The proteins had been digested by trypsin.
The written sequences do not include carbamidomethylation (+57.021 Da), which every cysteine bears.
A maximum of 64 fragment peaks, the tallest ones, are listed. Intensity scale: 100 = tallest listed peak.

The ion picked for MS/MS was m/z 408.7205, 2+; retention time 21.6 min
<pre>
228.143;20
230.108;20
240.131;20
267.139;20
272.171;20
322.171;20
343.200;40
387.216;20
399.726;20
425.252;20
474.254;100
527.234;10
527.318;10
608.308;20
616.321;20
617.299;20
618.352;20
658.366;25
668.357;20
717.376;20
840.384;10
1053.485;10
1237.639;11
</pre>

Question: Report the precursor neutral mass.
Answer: With 1.00728 as the proton mass, (m/z − 1.00728) × 2 = 815.426 Da.

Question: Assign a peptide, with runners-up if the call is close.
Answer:
1) SAALMAPR, near certain

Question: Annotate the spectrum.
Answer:
230.108,b3
272.171,y2
343.200,b4
399.726,prec-H2O++
474.254,b5
658.366,y6